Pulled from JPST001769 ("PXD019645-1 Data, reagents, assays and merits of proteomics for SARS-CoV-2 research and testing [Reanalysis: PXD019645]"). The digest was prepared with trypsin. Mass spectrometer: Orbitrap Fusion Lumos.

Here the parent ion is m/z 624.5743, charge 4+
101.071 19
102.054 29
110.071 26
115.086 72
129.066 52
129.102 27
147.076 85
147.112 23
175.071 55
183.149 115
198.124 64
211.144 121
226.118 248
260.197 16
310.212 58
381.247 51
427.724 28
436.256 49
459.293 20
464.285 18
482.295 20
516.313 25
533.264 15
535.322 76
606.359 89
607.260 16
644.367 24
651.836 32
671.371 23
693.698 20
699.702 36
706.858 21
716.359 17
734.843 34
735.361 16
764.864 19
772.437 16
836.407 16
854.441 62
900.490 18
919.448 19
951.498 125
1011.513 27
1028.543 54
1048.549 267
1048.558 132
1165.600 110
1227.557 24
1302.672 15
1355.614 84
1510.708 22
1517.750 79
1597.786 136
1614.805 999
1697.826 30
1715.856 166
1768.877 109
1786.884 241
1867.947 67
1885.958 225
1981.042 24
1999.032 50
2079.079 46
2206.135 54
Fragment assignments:
| m/z | ion |
|---|---|
| 147.112 | y1 +K |
| 260.197 | y2 +I |
| 516.313 | y4 +QQ |
| 644.367 | y5 +Q |
| 772.437 | y6 +Q |
| 900.490 | y7 +Q |
| 1028.543 | y8 +Q |
| 1165.600 | y9 +H |
| 1302.672 | y10 +H |
| 651.836 | y10(2+) |
| 1517.750 | y12 +SQ |
| 1614.805 | y13 +P |
| 1715.856 | y14 +T |
| 1786.884 | y15 +A |
| 1885.958 | y16 +V |
| 1999.032 | y17 +L |
| 1048.549 | y18(2+) +P |
| 175.071 | b2 +SS |
| 129.102 | y1-18 |
| 1011.513 | y8-17 |
| 1597.786 | y13-17 |
| 1697.826 | y14-18 |
| 1768.877 | y15-18 |
| 1867.947 | y16-18 |
| 1981.042 | y17-18 |
| 2079.079 | y18-17 |
| 2206.135 | y19-18 |
| 147.076 | a2 |
| 183.149 | int PL-28 |
| 198.124 | int PQ-28 |
| 211.144 | int PL |
| 226.118 | int PQ |
| 310.212 | int PLV |
| 381.247 | int PLVA |
| 436.256 | int PQPL |
| 482.295 | int PLVAT |
| 535.322 | int PQPLV |
| 606.359 | int PQPLVA |
| 101.071 | immonium Q |
| 110.071 | immonium H |
Call: SSPQPLVATPSQHHQQQQQQIK
Estimated probability: 0.99
Chemical formula: C106H171N35O35; Intensity explained: 81%; Bond coverage: 17 of 21; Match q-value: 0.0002; Precursor neutral mass: 2494.268 Da